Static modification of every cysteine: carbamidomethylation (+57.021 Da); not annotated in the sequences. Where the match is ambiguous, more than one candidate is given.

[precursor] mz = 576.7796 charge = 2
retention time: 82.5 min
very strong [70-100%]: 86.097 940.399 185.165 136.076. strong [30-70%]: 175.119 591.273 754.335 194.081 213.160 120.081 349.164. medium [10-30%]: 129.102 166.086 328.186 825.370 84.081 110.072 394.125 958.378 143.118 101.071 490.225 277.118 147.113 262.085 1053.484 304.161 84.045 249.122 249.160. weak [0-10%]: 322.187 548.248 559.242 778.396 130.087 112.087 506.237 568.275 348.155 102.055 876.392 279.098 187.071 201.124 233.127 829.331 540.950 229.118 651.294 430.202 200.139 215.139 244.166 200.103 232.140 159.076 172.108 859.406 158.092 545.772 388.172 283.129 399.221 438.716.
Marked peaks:
175.119 → y1 +R
304.161 → y2 +E
490.225 → y4 +GE
591.273 → y5 +T
754.335 → y6 +Y
825.370 → y7 +A
940.399 → y8 +D
1053.484 → y9 +L
213.160 → b2 +VL
328.186 → b3 +D
399.221 → b4 +A
158.092 → y1-NH3
185.165 → a2
159.076 → int. TG
187.071 → int. DA
201.124 → int. LD-CO
229.118 → int. LD
84.045 → immonium E-H2O
86.097 → immonium L/I
102.055 → immonium E
112.087 → immonium R-NH3
136.076 → immonium Y
Putative peptide: VLDAYTGEER - 99%
Calculated mass: 1151.5459 Da; Precursor mass error: -1.1 ppm; Intensity explained: 57%; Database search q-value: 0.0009; Neutral mass: 1151.545 Da

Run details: Peptides were generated by digestion with trypsin. Spectra were recorded on Q Exactive using HCD fragmentation.